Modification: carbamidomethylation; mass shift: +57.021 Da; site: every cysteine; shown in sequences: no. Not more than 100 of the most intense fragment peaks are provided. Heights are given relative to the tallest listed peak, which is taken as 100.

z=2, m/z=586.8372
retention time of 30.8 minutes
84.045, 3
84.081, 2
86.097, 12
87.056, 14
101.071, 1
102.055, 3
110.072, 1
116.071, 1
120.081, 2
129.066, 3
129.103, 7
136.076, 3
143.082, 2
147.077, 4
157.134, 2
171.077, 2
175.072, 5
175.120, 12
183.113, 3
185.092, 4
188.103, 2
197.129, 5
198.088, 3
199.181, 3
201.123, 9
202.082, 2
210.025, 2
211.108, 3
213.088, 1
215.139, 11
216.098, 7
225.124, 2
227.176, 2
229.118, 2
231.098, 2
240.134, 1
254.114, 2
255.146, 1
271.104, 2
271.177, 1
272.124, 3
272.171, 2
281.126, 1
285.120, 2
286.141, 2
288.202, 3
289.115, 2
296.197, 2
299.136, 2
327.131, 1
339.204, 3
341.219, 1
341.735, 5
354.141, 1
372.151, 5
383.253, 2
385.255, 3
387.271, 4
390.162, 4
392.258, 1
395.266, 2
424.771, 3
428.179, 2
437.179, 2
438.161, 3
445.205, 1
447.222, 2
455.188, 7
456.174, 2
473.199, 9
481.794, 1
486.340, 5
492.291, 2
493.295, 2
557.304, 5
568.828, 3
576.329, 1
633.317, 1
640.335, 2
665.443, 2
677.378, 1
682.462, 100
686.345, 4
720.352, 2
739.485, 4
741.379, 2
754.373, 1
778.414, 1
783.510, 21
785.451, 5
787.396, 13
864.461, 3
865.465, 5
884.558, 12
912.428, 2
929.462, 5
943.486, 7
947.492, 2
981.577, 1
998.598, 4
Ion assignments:
| m/z | ion |
|---|---|
| 175.120 | y1 +R |
| 288.202 | y2 +L |
| 387.271 | y3 +V |
| 486.340 | y4 +V |
| 682.462 | y6 +PV |
| 341.735 | y6++ |
| 783.510 | y7 +T |
| 392.258 | y7++ |
| 884.558 | y8 +T |
| 998.598 | y9 +N |
| 175.072 | b2 +SS |
| 289.115 | b3 +N |
| 390.162 | b4 +T |
| 271.177 | y2-NH3 |
| 665.443 | y6-NH3 |
| 383.253 | y7-H2O++ |
| 981.577 | y9-NH3 |
| 271.104 | b3-H2O |
| 372.151 | b4-H2O |
| 473.199 | b5-H2O |
| 147.077 | a2 |
| 188.103 | int. NT-CO |
| 197.129 | int. PV |
| 198.088 | int. NT-H2O |
| 202.082 | int. SN |
| 216.098 | int. NT |
| 296.197 | int. PVV |
| 395.266 | int. PVVV |
| 86.097 | immonium L/I |
| 87.056 | immonium N |
Best match: SSNTTPVVVLR (prob. 0.99)
PTMs: none
Chemical formula: C50H89N15O17
Error: +3.2 ppm
Measured neutral mass: 1171.660 Da

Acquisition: organism=Burkholderia sp. H5.7(2011). The digestion used trypsin. The measurements were made on Q Exactive.